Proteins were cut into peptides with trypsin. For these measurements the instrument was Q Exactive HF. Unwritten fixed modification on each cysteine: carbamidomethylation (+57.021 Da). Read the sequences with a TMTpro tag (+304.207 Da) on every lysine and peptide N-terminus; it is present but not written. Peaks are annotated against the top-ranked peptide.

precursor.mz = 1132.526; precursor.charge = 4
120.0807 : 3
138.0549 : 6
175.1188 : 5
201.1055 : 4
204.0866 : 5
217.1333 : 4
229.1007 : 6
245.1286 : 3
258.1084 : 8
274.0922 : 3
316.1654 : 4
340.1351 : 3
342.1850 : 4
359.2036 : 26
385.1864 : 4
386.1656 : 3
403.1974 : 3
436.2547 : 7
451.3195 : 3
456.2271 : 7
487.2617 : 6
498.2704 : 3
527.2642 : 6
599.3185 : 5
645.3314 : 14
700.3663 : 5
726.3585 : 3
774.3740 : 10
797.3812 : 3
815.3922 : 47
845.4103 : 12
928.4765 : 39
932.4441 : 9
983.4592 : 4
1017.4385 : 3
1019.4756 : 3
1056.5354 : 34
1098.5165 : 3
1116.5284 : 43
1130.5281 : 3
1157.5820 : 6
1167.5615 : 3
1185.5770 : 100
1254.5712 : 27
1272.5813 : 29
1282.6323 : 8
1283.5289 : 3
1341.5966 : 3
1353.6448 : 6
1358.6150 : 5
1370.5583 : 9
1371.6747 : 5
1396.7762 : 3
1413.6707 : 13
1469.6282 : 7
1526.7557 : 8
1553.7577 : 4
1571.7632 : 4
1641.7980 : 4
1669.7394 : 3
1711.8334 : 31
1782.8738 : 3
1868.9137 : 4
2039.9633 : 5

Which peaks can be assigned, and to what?
m/z 175.1188: y1+ +R
m/z 359.2036: y3+ +PS
m/z 487.2617: y4+ +Q
m/z 645.3314: y6+ +GT
m/z 774.3740: y7+ +E
m/z 845.4103: y8+ +A
m/z 932.4441: y9+ +S
m/z 1019.4756: y10+ +S
m/z 1116.5284: y11+ +P
m/z 1283.5289: y12+ +S[+79.9663]
m/z 1370.5583: y13+ +S
m/z 1469.6282: y14+ +V
m/z 1669.7394: y16+ +SL
m/z 436.2547: b1+ +M
m/z 599.3185: b2+ +Y
m/z 700.3663: b3+ +T
m/z 815.3922: b4+ +D
m/z 928.4765: b5+ +I
m/z 1056.5354: b6+ +Q
m/z 1185.5770: b7+ +E
m/z 1282.6323: b8+ +P
m/z 1413.6707: b9+ +M
m/z 1526.7557: b10+ +L
m/z 1711.8334: b12+ +NA
m/z 1782.8738: b13+ +A
m/z 2039.9633: b15+ +QE
m/z 1098.5165: y11-H2O+
m/z 1272.5813: y13-H3PO4+
m/z 1571.7632: y16-H3PO4+
m/z 797.3812: b4-H2O+
m/z 1167.5615: b7-H2O+
m/z 1157.5820: a7+
m/z 201.1055: internal-PM-CO
m/z 217.1333: internal-PF-CO
m/z 229.1007: internal-PM
m/z 245.1286: internal-PF
m/z 258.1084: internal-QE
m/z 316.1654: internal-PFA
m/z 342.1850: internal-PML
m/z 386.1656: internal-QEQ
m/z 403.1974: internal-PFAS
m/z 456.2271: internal-PMLN
m/z 527.2642: internal-PMLNA
m/z 120.0807: Imm-F

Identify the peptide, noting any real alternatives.
- MYTDIQEPMLNAAQEQFGGNPFASLVSS[+79.9663]PSSAEGTQPSR, probability 0.95

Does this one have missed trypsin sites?
No site was missed.